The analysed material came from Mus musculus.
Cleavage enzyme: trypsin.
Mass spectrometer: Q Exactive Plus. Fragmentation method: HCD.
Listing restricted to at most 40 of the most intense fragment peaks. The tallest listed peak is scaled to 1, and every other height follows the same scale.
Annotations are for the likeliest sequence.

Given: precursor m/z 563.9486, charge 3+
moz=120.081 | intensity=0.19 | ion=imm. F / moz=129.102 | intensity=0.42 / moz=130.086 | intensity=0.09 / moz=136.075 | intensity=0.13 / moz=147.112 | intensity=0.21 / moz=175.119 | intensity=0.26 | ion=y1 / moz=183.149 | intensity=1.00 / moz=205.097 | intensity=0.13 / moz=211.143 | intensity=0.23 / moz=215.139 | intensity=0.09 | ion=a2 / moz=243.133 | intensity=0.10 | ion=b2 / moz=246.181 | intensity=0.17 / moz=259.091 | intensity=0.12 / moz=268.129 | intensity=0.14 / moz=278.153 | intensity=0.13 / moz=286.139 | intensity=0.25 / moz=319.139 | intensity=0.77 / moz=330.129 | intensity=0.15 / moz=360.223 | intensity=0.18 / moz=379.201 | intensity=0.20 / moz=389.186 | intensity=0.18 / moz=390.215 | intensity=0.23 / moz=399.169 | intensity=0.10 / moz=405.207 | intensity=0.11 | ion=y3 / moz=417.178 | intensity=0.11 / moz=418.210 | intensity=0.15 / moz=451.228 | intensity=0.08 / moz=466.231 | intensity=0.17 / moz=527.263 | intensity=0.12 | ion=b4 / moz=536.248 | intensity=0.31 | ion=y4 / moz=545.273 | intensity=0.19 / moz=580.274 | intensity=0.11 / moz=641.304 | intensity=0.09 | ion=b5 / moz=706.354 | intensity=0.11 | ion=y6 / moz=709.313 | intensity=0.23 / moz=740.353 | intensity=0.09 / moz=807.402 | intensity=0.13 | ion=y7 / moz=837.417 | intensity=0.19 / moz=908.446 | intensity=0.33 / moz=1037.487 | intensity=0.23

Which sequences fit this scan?
LEFHNIETGIMTER (prob. 99%)

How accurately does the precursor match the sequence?
m/z (calc) = 563.9470; error = +2.8 ppm.

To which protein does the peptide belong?
Neurexin-2 (Nrxn2, E9Q7X7), residues 855 to 868 (not unique: other genes encoding it, 1).

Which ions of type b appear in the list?
b2, b4 and b5.